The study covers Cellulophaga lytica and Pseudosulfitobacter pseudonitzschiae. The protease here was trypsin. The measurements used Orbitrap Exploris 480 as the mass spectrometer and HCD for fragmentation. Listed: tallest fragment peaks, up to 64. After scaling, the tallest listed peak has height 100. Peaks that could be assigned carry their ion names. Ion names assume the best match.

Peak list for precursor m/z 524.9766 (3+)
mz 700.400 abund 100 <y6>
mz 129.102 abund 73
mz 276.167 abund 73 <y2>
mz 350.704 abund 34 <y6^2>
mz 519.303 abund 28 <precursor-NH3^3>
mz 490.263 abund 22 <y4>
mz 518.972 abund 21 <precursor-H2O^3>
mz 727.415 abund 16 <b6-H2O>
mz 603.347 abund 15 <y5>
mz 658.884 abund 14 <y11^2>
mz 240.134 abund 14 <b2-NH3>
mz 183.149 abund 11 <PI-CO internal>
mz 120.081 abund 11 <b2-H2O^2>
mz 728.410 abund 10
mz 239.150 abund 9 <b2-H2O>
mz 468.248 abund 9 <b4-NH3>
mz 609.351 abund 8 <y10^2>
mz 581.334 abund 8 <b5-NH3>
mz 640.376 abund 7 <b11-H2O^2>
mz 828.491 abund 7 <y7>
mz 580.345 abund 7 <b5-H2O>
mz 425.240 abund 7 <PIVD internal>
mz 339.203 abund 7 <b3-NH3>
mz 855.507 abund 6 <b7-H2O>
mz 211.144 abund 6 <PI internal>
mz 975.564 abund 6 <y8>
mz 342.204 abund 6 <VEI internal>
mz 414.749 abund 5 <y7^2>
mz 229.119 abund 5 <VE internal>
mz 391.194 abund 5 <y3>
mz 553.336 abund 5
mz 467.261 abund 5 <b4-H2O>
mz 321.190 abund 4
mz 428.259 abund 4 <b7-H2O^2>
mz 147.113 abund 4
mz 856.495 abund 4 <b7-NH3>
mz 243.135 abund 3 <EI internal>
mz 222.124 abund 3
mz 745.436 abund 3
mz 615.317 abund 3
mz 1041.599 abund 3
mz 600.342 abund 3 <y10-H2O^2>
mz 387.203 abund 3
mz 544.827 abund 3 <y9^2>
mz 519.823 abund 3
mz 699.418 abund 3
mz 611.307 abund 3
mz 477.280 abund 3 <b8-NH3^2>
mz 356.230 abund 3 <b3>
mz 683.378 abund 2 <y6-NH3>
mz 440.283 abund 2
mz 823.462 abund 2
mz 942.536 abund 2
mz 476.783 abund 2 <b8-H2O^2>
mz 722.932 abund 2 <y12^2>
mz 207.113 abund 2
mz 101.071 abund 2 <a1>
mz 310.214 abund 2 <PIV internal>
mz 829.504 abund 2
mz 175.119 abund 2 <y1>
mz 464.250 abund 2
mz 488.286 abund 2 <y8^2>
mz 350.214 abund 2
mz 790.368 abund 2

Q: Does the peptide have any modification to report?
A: No modifications to list.

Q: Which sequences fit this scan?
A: QKVEIFKPIVDTR
Certainty: high

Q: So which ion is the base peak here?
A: The ion at m/z 700.400 is y6, corresponding to the last 6 residues (PIVDTR), charge 1+.

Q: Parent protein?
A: Thymidine kinase (tdk, F0RG46, Cellulophaga lytica), residues 43 to 55.